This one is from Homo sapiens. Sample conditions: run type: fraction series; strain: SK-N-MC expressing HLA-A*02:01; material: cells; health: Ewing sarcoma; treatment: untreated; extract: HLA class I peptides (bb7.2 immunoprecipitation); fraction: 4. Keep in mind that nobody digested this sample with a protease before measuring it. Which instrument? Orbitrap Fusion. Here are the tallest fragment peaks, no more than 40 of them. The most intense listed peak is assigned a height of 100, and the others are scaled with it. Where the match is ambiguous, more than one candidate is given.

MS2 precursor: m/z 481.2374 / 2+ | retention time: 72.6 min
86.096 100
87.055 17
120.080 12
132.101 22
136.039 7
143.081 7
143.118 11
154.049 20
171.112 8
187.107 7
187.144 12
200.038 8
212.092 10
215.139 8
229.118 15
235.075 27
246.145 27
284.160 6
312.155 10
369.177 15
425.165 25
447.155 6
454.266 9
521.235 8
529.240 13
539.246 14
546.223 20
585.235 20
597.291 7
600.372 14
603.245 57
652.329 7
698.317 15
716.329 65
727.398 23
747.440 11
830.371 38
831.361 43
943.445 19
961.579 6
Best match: SM[Oxidation]PDVGLNL
Confidence: confident, 99%
Lower-ranked matches: n/a
Modified residues: oxidation on M2; Error: +1.7 ppm; Cleavages seen: 6 of 8; Protein match: Neuroblast differentiation-associated protein AHNAK (AHNAK, Q09666); Observed mass: 960.460 Da
Identified fragments:
86.096 100 Imm-L/I
87.055 17 Imm-N
120.080 12 ?
132.101 22 y1
136.039 7 ?
143.081 7 ?
143.118 11 GL-CO internal
154.049 20 ?
171.112 8 GL internal
187.107 7 ?
187.144 12 ?
200.038 8 ?
212.092 10 ?
215.139 8 ?
229.118 15 y2-NH3
235.075 27 b2
246.145 27 y2
284.160 6 ?
312.155 10 PDV internal
369.177 15 PDVG internal
425.165 25 ?
447.155 6 b4
454.266 9 ?
521.235 8 ?
529.240 13 ?
539.246 14 b6-CH4SO
546.223 20 b5
585.235 20 b6-H2O
597.291 7 ?
600.372 14 ?
603.245 57 b6
652.329 7 b7-CH4SO
698.317 15 b7-H2O
716.329 65 b7
727.398 23 y7
747.440 11 ?
830.371 38 b8
831.361 43 ?
943.445 19 ?
961.579 6 ?